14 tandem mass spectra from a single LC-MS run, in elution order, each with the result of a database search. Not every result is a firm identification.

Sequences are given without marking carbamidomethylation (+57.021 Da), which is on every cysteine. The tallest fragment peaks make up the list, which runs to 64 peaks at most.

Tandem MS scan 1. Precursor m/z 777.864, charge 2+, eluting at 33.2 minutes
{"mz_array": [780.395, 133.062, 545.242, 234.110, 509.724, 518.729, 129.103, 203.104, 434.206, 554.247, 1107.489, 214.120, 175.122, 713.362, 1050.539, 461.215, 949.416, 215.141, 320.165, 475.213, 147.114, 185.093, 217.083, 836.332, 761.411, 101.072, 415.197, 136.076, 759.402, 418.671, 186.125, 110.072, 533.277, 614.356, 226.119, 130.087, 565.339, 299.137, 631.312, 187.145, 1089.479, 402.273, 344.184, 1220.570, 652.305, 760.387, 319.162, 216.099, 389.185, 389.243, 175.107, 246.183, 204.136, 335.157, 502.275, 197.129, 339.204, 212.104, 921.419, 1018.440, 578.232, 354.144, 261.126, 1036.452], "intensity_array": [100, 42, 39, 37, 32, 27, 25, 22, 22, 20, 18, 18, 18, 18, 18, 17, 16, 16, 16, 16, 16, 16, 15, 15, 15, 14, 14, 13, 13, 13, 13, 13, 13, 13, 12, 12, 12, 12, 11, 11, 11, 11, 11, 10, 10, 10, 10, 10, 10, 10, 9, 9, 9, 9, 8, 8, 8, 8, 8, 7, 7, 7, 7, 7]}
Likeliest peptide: SEHSHSNGISALTTN [0.99]
Interpreted peaks:
- y(1), 133.06
- b(11)-H2O++, 545.24
- y(2), 234.11
- b(10)-H2O++, 509.72
- b(10)++, 518.73
- b(11)++, 554.25
- b(11), 1107.49
- b(9), 949.42
- b(9)++, 475.21
- b(2), 217.08
- b(8), 836.33
- b(8)++, 418.67
- immonium H, 110.07
- b(11)-H2O, 1089.48
- b(12), 1220.57
- b(13)-H2O++, 652.31
- y(2)-H2O, 216.10
- y(3), 335.16
- a(9), 921.42
- b(10)-H2O, 1018.44
- b(5), 578.23
- b(3), 354.14
- b(10), 1036.45

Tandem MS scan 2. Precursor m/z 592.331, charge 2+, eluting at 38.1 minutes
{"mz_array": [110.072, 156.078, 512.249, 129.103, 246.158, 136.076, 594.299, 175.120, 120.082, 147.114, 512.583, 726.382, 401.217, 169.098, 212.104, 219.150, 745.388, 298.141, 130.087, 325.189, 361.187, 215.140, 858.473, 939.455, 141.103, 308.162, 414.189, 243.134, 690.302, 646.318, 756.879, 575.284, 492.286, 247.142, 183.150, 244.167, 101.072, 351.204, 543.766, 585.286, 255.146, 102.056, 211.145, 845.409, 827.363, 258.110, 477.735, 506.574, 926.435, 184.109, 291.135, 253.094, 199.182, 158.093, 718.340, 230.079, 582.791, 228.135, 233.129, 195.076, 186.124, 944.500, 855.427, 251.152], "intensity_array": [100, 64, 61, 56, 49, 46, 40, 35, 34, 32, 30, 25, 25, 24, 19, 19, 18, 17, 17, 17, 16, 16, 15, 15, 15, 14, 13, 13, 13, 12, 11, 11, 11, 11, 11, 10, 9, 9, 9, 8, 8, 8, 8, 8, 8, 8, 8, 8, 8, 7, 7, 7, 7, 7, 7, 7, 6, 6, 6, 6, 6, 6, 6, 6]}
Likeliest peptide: NPLIVNEQQK at M+1 [0.90]
Interpreted peaks:
- y(1)-H2O, 129.10
- y(1), 147.11
- b(2), 212.10
- y(6), 745.39
- y(1)-NH3, 130.09
- b(3), 325.19
- y(7), 858.47
- b(3)-NH3, 308.16
- y(5), 646.32
- immonium Q, 101.07
- immonium E, 102.06
- a(2), 184.11
- b(2)-NH3, 195.08

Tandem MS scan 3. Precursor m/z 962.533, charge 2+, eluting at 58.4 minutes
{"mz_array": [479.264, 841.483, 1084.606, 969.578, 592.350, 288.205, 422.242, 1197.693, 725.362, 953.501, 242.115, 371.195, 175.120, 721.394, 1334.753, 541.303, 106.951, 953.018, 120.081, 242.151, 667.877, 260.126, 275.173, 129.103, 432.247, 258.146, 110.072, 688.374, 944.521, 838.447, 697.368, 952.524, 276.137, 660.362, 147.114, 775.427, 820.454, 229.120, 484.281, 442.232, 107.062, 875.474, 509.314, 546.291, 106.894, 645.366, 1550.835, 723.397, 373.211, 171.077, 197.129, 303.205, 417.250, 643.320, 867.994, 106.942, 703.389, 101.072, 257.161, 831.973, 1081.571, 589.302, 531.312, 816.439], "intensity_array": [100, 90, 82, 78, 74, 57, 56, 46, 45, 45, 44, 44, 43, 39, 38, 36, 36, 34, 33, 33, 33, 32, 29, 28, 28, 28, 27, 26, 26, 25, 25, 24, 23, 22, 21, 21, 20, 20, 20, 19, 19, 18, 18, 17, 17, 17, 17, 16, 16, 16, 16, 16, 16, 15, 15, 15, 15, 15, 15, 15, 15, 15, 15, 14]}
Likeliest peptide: TSALSQHIDKPVVEEIR at M+2 [0.99]
Interpreted peaks:
- y(7), 841.48
- y(9), 1084.61
- y(8), 969.58
- y(2), 288.21
- y(10), 1197.69
- b(7), 725.36
- b(3)-H2O, 242.12
- y(1), 175.12
- y(11), 1334.75
- p-NH3++, 953.02
- y(11)++, 667.88
- b(3), 260.13
- immonium H, 110.07
- b(8), 838.45
- a(7), 697.37
- p-H2O++, 952.52
- y(13)++, 775.43
- internal ID, 229.12
- b(5)-H2O, 442.23
- y(4), 546.29
- y(5), 645.37
- y(12)-NH3++, 723.40
- b(4), 373.21
- b(2)-H2O, 171.08
- internal PV, 197.13
- y(3), 417.25
- immonium Q, 101.07
- y(14)++, 831.97
- b(10), 1081.57

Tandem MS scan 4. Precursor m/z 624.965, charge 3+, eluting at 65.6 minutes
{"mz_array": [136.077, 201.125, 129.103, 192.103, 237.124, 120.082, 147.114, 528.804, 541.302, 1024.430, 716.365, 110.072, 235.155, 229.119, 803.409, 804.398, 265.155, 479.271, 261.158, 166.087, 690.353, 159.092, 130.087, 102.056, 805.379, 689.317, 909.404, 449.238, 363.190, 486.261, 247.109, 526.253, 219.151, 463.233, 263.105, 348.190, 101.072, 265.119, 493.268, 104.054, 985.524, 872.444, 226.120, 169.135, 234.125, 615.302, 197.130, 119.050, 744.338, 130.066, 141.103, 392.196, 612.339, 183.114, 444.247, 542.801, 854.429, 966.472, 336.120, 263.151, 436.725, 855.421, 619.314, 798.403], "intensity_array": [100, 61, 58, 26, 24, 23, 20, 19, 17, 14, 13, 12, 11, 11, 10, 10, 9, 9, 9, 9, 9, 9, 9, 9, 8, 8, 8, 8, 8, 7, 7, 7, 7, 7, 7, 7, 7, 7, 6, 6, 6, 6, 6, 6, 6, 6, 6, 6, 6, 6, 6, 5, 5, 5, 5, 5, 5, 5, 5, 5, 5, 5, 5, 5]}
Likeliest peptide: YTAGQTHFYPAWTSNK at M+1 [0.90]
Interpreted peaks:
- immonium Y, 136.08
- y(1)-H2O, 129.10
- a(2), 237.12
- immonium F, 120.08
- y(1), 147.11
- immonium H, 110.07
- y(7), 803.41
- y(2), 261.16
- y(3)-NH3++, 166.09
- immonium W, 159.09
- y(1)-NH3, 130.09
- y(4), 449.24
- b(2)-H2O, 247.11
- y(3), 348.19
- immonium Q, 101.07
- b(2), 265.12
- y(8), 966.47

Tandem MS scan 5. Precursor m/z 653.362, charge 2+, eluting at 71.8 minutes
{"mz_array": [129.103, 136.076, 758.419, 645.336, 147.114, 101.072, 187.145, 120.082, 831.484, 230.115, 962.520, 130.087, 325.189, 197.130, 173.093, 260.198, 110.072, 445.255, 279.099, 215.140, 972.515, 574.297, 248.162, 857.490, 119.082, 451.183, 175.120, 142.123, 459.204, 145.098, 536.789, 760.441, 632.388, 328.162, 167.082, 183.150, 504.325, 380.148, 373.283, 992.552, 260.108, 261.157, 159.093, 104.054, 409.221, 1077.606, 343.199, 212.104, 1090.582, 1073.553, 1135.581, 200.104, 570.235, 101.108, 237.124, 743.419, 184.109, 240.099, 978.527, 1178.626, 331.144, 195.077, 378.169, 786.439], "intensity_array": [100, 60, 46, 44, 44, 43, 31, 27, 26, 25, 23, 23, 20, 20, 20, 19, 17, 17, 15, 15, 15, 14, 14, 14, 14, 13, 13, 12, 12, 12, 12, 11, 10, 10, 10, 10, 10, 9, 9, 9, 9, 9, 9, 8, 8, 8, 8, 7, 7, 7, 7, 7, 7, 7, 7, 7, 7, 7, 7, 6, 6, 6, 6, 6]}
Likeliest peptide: ITQMAQQMILK at M+1 [0.99]
Interpreted peaks:
- y(1)-H2O, 129.10
- y(1), 147.11
- immonium Q, 101.07
- a(2), 187.15
- y(7), 831.48
- y(8), 962.52
- y(1)-NH3, 130.09
- b(3)-H2O, 325.19
- b(2)-H2O, 197.13
- y(2), 260.20
- b(2), 215.14
- internal QMAQ, 459.20
- y(6), 760.44
- y(5), 632.39
- internal AQQ, 328.16
- y(4), 504.33
- y(3), 373.28
- immonium M, 104.05
- b(3), 343.20
- y(9), 1090.58
- y(9)-NH3, 1073.55
- immonium K, 101.11
- y(6)-NH3, 743.42
- internal QMA, 331.14

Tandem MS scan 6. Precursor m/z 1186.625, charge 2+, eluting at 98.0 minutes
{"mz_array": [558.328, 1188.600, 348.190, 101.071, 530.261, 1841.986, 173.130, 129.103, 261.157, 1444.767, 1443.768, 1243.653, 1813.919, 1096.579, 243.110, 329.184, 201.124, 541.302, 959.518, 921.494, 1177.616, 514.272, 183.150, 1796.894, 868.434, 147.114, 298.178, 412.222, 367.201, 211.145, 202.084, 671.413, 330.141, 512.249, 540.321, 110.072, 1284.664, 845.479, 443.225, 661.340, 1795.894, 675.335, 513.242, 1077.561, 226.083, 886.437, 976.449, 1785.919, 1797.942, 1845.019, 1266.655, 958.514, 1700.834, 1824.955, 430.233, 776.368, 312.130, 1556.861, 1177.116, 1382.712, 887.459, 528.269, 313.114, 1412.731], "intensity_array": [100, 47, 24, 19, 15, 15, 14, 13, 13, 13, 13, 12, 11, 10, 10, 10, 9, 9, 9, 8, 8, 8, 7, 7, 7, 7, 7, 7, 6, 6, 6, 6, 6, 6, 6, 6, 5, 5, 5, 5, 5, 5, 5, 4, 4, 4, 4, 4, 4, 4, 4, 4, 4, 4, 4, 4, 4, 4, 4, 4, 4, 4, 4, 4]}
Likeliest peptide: SLQNSPSTISIFHNSSIPLSNK at M+1 [0.99]
Interpreted peaks:
- y(5), 558.33
- y(3), 348.19
- immonium Q, 101.07
- b(5), 530.26
- y(17), 1841.99
- a(2), 173.13
- y(1)-H2O, 129.10
- y(2), 261.16
- y(13) isotope, 1444.77
- y(13), 1443.77
- y(11), 1243.65
- b(17), 1813.92
- y(10), 1096.58
- internal QN, 243.11
- b(3), 329.18
- b(2), 201.12
- y(5)-NH3, 541.30
- y(9), 959.52
- y(17)++, 921.49
- p-NH3++, 1177.62
- internal IP-CO, 183.15
- b(17)-NH3, 1796.89
- y(1), 147.11
- internal SIP, 298.18
- internal PLSN, 412.22
- internal IP, 211.15
- internal NS, 202.08
- y(6), 671.41
- internal QNS, 330.14
- b(5)-H2O, 512.25
- y(5)-H2O, 540.32
- immonium H, 110.07
- y(8), 845.48
- b(4), 443.23
- b(17)-H2O, 1795.89
- y(20)-NH3++, 1077.56
- a(17), 1785.92
- b(16), 1700.83
- y(17)-NH3, 1824.96
- internal QNS-H2O, 312.13
- y(14), 1556.86
- p-H2O++, 1177.12
- b(13), 1412.73

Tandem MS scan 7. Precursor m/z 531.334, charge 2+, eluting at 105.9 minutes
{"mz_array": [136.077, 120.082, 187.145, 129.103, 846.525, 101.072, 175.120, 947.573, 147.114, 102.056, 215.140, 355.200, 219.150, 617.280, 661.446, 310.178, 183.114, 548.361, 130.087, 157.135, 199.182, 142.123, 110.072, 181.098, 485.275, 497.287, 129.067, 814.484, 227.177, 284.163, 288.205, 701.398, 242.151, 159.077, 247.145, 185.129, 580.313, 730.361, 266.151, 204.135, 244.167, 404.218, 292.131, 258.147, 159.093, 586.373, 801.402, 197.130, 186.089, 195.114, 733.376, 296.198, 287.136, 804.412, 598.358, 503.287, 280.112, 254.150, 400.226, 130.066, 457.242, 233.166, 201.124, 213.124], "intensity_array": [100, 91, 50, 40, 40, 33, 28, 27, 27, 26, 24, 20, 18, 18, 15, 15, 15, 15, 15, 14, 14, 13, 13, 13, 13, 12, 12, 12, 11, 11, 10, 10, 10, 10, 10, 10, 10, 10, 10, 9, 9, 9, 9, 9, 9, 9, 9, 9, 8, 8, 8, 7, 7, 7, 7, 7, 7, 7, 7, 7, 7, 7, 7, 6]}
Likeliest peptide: ITGQLFLLR at M+1 [0.99]
Interpreted peaks:
- immonium F, 120.08
- a(2), 187.15
- y(7), 846.53
- immonium Q, 101.07
- y(1), 175.12
- y(8), 947.57
- b(2), 215.14
- y(5), 661.45
- y(4), 548.36
- y(2), 288.21
- a(3), 244.17
- b(2)-H2O, 197.13
- internal TGQ, 287.14
- b(3)-H2O, 254.15
- b(4), 400.23

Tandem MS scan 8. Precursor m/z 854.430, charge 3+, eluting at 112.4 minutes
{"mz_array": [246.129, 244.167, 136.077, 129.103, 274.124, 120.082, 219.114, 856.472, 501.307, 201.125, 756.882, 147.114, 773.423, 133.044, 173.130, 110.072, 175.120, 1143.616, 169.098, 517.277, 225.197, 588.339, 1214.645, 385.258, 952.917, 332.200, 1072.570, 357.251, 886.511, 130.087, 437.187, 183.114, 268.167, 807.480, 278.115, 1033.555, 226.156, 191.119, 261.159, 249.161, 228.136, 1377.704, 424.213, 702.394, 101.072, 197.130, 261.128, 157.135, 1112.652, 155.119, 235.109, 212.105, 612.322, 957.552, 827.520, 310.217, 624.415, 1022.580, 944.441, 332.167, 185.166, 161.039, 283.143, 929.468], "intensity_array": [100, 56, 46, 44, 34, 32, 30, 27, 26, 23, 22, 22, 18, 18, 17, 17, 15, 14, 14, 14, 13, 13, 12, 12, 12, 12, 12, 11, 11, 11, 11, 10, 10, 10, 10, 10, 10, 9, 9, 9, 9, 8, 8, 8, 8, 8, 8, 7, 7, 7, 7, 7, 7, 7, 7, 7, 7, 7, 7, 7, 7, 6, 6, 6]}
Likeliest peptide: CLYNLGDATSHNFTNINPAVIPK at M+2 [0.30] / CLYNLGDATSHN[Deamidated]FTNINPAVIPK at M+1 [0.20] / CLYNLGDATSHNFTN[Deamidated]INPAVIPK at M+1 [0.15] / CLYN[Deamidated]LGDATSHNFTNINPAVIPK at M+1 [0.15]
Interpreted peaks (first sequence):
- a(2), 246.13
- y(2), 244.17
- immonium Y, 136.08
- y(1)-H2O, 129.10
- b(2), 274.12
- immonium F, 120.08
- y(1), 147.11
- a(1), 133.04
- immonium H, 110.07
- y(3), 357.25
- y(1)-NH3, 130.09
- b(3), 437.19
- internal PAV, 268.17
- y(2)-H2O, 226.16
- internal VIP, 310.22
- y(6), 624.42
- internal NPA, 283.14

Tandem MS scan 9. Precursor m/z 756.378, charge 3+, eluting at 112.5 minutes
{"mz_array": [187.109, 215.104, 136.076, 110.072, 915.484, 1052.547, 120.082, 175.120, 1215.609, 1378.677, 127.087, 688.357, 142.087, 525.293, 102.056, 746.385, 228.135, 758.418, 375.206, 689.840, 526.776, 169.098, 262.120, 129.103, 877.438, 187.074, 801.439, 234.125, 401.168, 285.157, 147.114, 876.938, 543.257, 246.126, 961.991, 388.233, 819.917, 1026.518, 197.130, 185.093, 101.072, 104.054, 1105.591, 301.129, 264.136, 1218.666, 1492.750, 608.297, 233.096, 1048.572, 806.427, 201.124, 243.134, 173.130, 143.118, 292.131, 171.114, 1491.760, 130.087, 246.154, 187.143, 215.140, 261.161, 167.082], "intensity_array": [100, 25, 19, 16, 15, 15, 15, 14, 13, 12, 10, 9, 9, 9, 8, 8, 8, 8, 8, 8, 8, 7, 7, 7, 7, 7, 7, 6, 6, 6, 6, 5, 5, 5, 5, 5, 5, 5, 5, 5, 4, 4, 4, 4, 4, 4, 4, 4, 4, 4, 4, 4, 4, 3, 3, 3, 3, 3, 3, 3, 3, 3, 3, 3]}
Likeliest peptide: DVEGLNFLYYHNLYHNVR at M+1 [0.99]
Interpreted peaks:
- a(2), 187.11
- b(2), 215.10
- immonium Y, 136.08
- immonium H, 110.07
- y(7), 915.48
- y(8), 1052.55
- immonium F, 120.08
- y(1), 175.12
- y(9), 1215.61
- y(10), 1378.68
- y(5), 688.36
- y(4), 525.29
- immonium E, 102.06
- y(11)++, 746.39
- internal LN, 228.14
- internal LNF, 375.21
- y(10)++, 689.84
- y(8)++, 526.78
- internal NF, 262.12
- y(13)++ isotope, 877.44
- internal EG, 187.07
- y(6), 801.44
- internal NF-CO, 234.13
- b(4), 401.17
- internal GLN, 285.16
- y(13)++, 876.94
- y(15)++, 961.99
- y(3), 388.23
- y(12)++, 819.92
- y(16)++, 1026.52
- internal YH, 301.13
- internal GL-CO, 143.12
- internal GL, 171.11
- y(11), 1491.76
- internal FL, 261.16

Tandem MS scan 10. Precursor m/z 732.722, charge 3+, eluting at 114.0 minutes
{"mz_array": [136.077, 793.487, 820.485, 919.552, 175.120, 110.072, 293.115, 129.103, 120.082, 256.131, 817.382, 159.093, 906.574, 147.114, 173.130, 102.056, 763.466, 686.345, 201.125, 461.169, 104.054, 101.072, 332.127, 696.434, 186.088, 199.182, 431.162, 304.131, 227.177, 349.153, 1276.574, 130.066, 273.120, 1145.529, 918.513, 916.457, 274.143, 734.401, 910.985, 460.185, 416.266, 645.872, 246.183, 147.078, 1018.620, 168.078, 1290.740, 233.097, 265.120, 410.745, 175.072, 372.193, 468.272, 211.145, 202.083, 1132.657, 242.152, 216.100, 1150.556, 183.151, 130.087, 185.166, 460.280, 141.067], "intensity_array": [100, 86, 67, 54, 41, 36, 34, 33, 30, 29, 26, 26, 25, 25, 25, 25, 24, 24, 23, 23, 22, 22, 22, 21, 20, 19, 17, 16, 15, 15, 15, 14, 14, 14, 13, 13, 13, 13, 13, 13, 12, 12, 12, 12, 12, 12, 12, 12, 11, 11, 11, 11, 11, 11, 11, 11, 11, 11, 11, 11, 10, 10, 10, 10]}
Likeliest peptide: QGYELQWGTNVVGPHLLQR at M+1 [0.99]
Interpreted peaks:
- immonium Y, 136.08
- y(7), 820.49
- y(8), 919.55
- y(1), 175.12
- immonium H, 110.07
- internal YE, 293.12
- immonium W, 159.09
- immonium E, 102.06
- y(6), 763.47
- b(4)-NH3, 461.17
- a(1), 101.07
- b(3)-NH3, 332.13
- b(2), 186.09
- internal LL-CO, 199.18
- internal LL, 227.18
- b(3), 349.15
- internal GTN, 273.12
- b(4)-H2O, 460.19
- y(3), 416.27
- y(12)++, 645.87
- y(9), 1018.62
- b(2)-H2O, 168.08
- y(12), 1290.74
- internal YE-CO, 265.12
- y(7)++, 410.75
- internal GTNV, 372.19
- y(10), 1132.66
- internal LQ, 242.15
- internal TN, 216.10
- y(8)++, 460.28

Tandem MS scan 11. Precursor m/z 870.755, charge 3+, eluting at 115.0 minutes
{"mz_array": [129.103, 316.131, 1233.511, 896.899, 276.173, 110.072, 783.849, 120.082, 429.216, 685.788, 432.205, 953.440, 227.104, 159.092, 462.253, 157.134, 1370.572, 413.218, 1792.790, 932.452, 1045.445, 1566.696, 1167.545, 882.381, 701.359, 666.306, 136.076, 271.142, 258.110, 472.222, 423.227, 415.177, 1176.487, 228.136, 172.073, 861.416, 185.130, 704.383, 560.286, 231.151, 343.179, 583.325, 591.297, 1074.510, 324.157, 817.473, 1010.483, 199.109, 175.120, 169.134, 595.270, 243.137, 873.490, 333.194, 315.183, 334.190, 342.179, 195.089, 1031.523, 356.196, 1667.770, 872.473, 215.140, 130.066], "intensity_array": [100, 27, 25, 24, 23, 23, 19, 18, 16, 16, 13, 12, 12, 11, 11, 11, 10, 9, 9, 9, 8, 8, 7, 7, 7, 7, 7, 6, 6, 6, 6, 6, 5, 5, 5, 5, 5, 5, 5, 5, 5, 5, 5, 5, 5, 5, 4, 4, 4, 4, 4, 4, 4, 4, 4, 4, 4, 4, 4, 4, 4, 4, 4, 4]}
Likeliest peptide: FKWEILPEPVHGMYSEAYPCR at M+1 [0.99]
Interpreted peaks:
- internal WE, 316.13
- y(10), 1233.51
- y(15)++, 896.90
- b(2), 276.17
- immonium H, 110.07
- y(13)++, 783.85
- immonium F, 120.08
- internal WEI, 429.22
- y(11)++, 685.79
- y(3), 432.21
- y(16)++, 953.44
- internal PE, 227.10
- immonium W, 159.09
- b(3), 462.25
- y(11), 1370.57
- y(15), 1792.79
- y(8), 1045.45
- y(13), 1566.70
- y(19)++, 1167.55
- y(7), 882.38
- y(5), 666.31
- immonium Y, 136.08
- internal PEPV, 423.23
- y(3)-NH3, 415.18
- y(9), 1176.49
- b(5), 704.38
- internal PEPVH, 560.29
- b(4), 591.30
- y(18)++, 1074.51
- internal PEP, 324.16
- b(6), 817.47
- internal PE-CO, 199.11
- y(1), 175.12
- y(4), 595.27
- internal EI, 243.14
- internal KW, 315.18
- internal PVH, 334.19
- internal HG, 195.09
- internal EI-CO, 215.14

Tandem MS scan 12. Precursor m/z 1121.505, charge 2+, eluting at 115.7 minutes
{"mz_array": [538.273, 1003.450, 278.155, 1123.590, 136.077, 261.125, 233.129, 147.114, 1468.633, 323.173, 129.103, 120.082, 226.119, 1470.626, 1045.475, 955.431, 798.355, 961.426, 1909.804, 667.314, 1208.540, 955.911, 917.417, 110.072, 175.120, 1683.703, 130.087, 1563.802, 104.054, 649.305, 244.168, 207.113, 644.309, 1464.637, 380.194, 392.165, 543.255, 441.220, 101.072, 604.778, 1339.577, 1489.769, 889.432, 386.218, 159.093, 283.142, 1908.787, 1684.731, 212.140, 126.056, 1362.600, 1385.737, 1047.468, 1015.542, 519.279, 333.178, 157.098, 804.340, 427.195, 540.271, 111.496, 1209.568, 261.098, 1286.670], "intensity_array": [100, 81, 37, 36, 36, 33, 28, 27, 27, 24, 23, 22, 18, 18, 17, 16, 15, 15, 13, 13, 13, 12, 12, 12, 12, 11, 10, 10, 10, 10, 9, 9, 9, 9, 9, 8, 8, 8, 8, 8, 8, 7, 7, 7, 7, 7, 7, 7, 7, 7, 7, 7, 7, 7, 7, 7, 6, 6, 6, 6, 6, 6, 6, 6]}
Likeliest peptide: FSPPQGYTCIQYMEPYMK at M+2 [0.98]
Interpreted peaks:
- y(4), 538.27
- y(16)++, 1003.45
- y(2), 278.16
- immonium Y, 136.08
- y(2)-NH3, 261.13
- y(1), 147.11
- internal PPQ, 323.17
- y(1)-H2O, 129.10
- immonium F, 120.08
- internal PQ, 226.12
- y(6), 798.36
- y(7), 961.43
- y(5), 667.31
- y(1)-NH3, 130.09
- immonium M, 104.05
- y(5)-H2O, 649.31
- a(2), 207.11
- internal PPQGYT, 644.31
- internal PPQG, 380.19
- internal PYM, 392.17
- y(3), 441.22
- immonium Q, 101.07
- internal PQG, 283.14
- b(14)-H2O, 1684.73
- y(10), 1362.60

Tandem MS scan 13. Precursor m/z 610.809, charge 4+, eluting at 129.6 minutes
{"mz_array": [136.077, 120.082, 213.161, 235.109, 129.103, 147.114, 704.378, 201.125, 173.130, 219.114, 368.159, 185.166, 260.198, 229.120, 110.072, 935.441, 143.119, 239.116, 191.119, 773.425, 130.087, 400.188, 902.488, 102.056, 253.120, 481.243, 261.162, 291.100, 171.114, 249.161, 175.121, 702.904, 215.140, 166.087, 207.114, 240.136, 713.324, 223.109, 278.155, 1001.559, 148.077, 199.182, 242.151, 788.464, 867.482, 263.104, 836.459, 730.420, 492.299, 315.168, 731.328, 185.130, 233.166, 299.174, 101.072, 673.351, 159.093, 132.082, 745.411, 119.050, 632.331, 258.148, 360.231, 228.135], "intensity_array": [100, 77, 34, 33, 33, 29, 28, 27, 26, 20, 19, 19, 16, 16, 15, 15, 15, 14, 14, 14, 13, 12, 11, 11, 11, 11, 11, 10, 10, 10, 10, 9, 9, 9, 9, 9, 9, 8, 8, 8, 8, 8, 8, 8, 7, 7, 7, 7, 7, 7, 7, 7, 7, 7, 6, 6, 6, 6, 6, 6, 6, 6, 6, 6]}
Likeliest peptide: THEIYSYSLEDLDKLEQDLK at M+1 [0.90]
Interpreted peaks:
- immonium Y, 136.08
- y(1)-H2O, 129.10
- y(1), 147.11
- b(3), 368.16
- y(2), 260.20
- immonium H, 110.07
- b(2), 239.12
- y(1)-NH3, 130.09
- immonium E, 102.06
- b(4), 481.24
- b(6)-H2O, 713.32
- immonium Q, 101.07
- y(11)++, 673.35
- y(6), 745.41
- y(5), 632.33

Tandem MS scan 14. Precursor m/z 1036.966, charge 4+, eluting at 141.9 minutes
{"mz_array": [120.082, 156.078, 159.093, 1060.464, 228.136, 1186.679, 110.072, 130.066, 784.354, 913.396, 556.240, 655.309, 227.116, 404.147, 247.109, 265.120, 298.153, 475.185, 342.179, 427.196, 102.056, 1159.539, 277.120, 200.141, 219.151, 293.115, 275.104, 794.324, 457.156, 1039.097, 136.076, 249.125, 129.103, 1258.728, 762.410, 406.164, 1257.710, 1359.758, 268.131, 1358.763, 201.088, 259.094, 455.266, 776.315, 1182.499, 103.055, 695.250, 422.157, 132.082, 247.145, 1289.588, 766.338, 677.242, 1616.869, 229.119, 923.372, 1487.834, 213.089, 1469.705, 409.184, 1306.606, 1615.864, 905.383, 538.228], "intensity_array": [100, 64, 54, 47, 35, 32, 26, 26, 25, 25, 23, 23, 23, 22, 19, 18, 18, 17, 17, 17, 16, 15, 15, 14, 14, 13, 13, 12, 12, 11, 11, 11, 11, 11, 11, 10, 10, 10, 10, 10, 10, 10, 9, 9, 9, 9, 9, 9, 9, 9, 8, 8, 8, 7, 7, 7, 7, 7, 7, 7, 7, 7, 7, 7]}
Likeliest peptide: EYEASDVETASPSTVAAEQTKPDEDWFVFEEVEEAAH at M+2 [0.85]
Interpreted peaks:
- immonium F, 120.08
- y(1), 156.08
- immonium W, 159.09
- y(9), 1060.46
- immonium H, 110.07
- y(7), 784.35
- y(8), 913.40
- y(5), 556.24
- y(6), 655.31
- y(2), 227.12
- b(3)-H2O, 404.15
- a(2), 265.12
- y(3), 298.15
- b(4)-H2O, 475.19
- y(4), 427.20
- a(1), 102.06
- y(10), 1159.54
- internal FE, 277.12
- internal FV-CO, 219.15
- b(2), 293.12
- b(2)-H2O, 275.10
- b(7), 794.32
- internal PDED, 457.16
- immonium Y, 136.08
- internal FE-CO, 249.13
- internal FEE, 406.16
- internal EA, 201.09
- internal EE, 259.09
- internal QTKP, 455.27
- b(7)-H2O, 776.32
- b(11), 1182.50
- b(6), 695.25
- b(3), 422.16
- internal FV, 247.15
- y(7)-H2O, 766.34
- b(6)-H2O, 677.24
- internal VE, 229.12
- b(8), 923.37
- internal PD, 213.09
- y(4)-H2O, 409.18
- y(11), 1306.61
- y(5)-H2O, 538.23

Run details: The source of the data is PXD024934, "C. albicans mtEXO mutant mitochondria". This one is from Candida albicans. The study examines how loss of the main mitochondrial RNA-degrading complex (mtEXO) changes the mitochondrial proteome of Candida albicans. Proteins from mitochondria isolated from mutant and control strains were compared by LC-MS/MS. Experimental condition: material: isolated mitochondria; extract: FASP trypsin digest. Proteins were subjected to digestion with trypsin. Setup: LTQ Orbitrap Elite, HCD.